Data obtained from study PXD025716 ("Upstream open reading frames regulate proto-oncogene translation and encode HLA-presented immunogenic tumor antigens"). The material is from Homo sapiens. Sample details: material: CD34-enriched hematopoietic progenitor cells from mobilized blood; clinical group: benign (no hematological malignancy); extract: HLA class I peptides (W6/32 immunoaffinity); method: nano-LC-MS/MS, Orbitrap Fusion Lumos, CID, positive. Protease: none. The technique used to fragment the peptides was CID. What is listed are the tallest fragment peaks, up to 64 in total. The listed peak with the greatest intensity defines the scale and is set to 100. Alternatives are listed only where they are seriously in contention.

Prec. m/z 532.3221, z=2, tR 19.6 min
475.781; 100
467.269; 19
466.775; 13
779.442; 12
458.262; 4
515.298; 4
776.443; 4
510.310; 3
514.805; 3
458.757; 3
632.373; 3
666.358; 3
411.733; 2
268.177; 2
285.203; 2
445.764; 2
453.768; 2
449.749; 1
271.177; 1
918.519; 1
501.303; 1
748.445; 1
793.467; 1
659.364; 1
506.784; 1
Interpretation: KRFSGTVRL
Assignment confidence: 0.99
Runners-up: none in contention
PTMs: none; Chemical formula: C47H82N16O12; Theoretical neutral mass: 1062.6298 Da; Precursor error: -0.2 ppm; Share of listed intensity explained: 23%; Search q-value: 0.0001; Protein match: Large ribosomal subunit protein uL1 (RPL10A, P62906); Measured neutral mass: 1062.630 Da; Residues the ladder does not order: K1-R2, S4-V7
Fragment annotation:
  268.18 b2-NH3
  271.18 y2-NH3
  285.20 b2
  458.26 b8-NH3 2+
  466.78 b8 2+
  632.37 y6
  659.36 b6-H2O
  748.45 a7
  776.44 b7
  779.44 y7
  918.52 y8-NH3